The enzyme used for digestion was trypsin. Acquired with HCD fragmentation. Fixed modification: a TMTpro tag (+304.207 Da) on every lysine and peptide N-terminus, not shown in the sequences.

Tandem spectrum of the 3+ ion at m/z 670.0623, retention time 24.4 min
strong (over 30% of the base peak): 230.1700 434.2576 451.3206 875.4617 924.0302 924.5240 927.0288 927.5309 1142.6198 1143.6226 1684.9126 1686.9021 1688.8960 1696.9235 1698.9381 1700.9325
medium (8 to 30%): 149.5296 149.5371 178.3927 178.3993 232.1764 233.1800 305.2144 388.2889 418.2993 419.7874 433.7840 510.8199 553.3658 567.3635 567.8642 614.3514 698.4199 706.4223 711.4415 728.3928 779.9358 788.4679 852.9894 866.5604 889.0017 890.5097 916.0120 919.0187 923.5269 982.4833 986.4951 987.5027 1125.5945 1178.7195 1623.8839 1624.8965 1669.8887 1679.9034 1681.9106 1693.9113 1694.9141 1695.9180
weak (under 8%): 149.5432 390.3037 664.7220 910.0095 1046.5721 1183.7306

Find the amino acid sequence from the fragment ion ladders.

Precursor at m/z 670.0623 and 3+, hence neutral mass 2007.165 Da.

With water plus a proton (19.018) as the starting point, the y ladder from the C-terminus reads:
y1 451.3206: +432.3028 = K(+304.21)
y2 614.3514: +163.0308 = M(+31.99)
y3 728.3928: +114.0414 = N
y4 875.4617: +147.0689 = F
y 1142.6198: +267.1581 = an unread stretch
MH+ - last y ion: 865.55 = a gap that may be E + K(+304.21), after taking off the terminal +304.21 (this step gives no order)

From a start of one proton (1.007), the b ions read from the N-terminal end:
b1 434.2576: +433.2503 = E with the terminal +304.21
b2 866.5604: +432.3028 = K(+304.21)

That gives EK[267.1581 Da]FNM(diox)K; these steps do not settle the rest.

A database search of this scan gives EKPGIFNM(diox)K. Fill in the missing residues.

PGI accounts for the 267.1581 gap (calc. 267.158).
The whole peptide comes to 2007.164 Da, against 2007.165 measured.

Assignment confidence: very likely, 90%
Interpreted peaks: y1 = 451.3206 | y2 = 614.3514 | y3 = 728.3928 | y4 = 875.4617 | y7 = 1142.6198 | b1 = 434.2576 | b2 = 866.5604 | b2^2 = 433.7840 | b4^2 = 510.8199 | b5^2 = 567.3635 | y7-NH3 = 1125.5945 | cleaved tag = 305.2144 | b5^2 M+1 = 567.8642 | y7 M+1 = 1143.6226